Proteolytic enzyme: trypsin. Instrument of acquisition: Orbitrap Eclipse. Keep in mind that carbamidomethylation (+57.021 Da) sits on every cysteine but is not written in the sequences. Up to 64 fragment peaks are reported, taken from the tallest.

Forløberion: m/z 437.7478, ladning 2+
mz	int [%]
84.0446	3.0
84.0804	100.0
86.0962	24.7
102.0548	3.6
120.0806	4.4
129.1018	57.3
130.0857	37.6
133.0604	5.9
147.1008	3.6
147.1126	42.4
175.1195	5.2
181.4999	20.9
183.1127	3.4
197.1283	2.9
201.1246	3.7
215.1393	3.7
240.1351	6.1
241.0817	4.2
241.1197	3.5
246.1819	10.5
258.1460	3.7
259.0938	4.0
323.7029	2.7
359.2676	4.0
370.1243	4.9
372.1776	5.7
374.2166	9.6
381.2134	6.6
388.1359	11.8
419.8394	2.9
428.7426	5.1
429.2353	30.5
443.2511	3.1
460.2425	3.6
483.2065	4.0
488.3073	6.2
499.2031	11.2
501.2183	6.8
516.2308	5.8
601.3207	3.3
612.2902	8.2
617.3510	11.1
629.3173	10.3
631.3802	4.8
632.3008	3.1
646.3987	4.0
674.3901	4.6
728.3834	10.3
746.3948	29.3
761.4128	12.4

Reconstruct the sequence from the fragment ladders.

Precursor m/z 437.7478, charge 2+, neutral mass 873.481 Da.

y ladder, read from the C-terminal end, beginning with water plus a proton (19.018):
y1 147.1126: +128.0948 = K
y2 246.1819: +99.0693 = V
y3 359.2676: +113.0857 = L/I
y4 488.3073: +129.0397 = E
y5 617.3510: +129.0437 = E
y6 746.3948: +129.0438 = E
Whole peptide (MH+) minus the last y ion: 128.09 = K

b ladder (N-terminus first), start = proton (1.007):
b2 258.1460: +257.1387 = perhaps E + K, or R + T (order unknown)
b4 516.2308: +258.0848 = tentatively E + E
b5 629.3173: +113.0865 = L/I
b6 728.3834: +99.0661 = V
Delta mass, final b ion to full peptide (MH+ minus water): 128.09 = K

Match = KEEELVK, mass (calc.) = 873.481 Da. The steps do not tell L from I, so the letters chosen there are not shown by the ladders.

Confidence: 99%
Annotation: [(147.1126, "y1"), (246.1819, "y2"), (359.2676, "y3"), (488.3073, "y4"), (617.3510, "y5"), (746.3948, "y6"), (258.1460, "b2"), (516.2308, "b4"), (629.3173, "b5"), (728.3834, "b6"), (129.1018, "y1-H2O"), (130.0857, "y1-NH3"), (240.1351, "b2-H2O"), (241.1197, "b2-NH3"), (499.2031, "b4-NH3"), (612.2902, "b5-NH3"), (601.3207, "a5"), (428.7426, "parent-H2O++"), (429.2353, "parent-NH3++"), (241.0817, "int EE-H2O"), (259.0938, "int EE"), (370.1243, "int EEE-H2O"), (372.1776, "int EEL"), (388.1359, "int EEE"), (501.2183, "int EEEL"), (84.0446, "E-H2O immonium"), (84.0804, "K-NH3 immonium"), (86.0962, "L/I immonium"), (102.0548, "E immonium")]